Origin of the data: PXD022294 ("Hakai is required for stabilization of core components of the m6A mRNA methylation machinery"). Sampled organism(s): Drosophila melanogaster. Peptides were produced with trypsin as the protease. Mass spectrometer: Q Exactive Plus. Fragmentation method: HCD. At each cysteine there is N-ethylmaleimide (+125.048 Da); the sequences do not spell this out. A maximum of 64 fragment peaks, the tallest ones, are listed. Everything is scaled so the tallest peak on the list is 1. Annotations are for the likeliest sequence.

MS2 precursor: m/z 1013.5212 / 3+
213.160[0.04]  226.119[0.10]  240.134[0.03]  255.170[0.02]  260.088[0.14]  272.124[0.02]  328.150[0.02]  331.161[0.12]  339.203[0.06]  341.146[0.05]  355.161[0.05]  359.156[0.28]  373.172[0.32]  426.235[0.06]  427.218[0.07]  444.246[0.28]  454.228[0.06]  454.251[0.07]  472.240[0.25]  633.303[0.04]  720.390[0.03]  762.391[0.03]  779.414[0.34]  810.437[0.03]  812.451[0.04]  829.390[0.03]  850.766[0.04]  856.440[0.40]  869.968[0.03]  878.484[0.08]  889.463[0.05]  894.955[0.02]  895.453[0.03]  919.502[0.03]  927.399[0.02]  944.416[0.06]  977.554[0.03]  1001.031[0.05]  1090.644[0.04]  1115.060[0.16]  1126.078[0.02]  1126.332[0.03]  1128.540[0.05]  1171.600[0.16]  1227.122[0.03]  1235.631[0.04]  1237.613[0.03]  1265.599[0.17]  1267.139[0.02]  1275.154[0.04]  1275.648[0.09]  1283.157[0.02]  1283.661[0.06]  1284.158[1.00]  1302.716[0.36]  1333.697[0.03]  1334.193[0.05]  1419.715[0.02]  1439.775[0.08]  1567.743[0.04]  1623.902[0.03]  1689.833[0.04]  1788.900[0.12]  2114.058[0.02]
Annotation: 454.251 -> y4; 779.414 -> y7; 878.484 -> y8; 977.554 -> y9; 1090.644 -> y10; 1302.716 -> y12; 1439.775 -> y13; 720.390 -> y13^2+; 1623.902 -> y15; 812.451 -> y15^2+; 869.968 -> y16^2+; 919.502 -> y17^2+; 1001.031 -> y18^2+; 1115.060 -> y19^2+; 1171.600 -> y20^2+; 1284.158 -> y22^2+; 1333.697 -> y23^2+; 1419.715 -> y25^2+; 373.172 -> b4; 472.240 -> b5; 810.437 -> b8; 1235.631 -> b22^2+; 762.391 -> y7-NH3; 1275.154 -> y22-H2O^2+; 1275.648 -> y22-NH3^2+; 240.134 -> b3-H2O; 355.161 -> b4-H2O; 454.228 -> b5-H2O; 1227.122 -> b22-NH3^2+; 444.246 -> a5; 213.160 -> internal LV; 226.119 -> internal PQ; 260.088 -> internal SGD; 272.124 -> internal GDV; 339.203 -> internal PQL; 359.156 -> internal SGDV; 829.390 -> internal PQLCYV; 1334.193 -> y23^2+ 13C
Putative peptide: LSGDVPQLCYVDALHPDLVVPLDNNAK[Label:13C(6)15N(2)]
Reliability: near certain
Elemental formula: C129[13C]6H212N32[15N]2O43S | Theoretical neutral mass: 3037.5310 Da | Backbone bonds with an ion: 17 of 26 | Protein match: Tubulin-specific chaperone E (Tbce, A1Z6J5) | Taxon: Drosophila melanogaster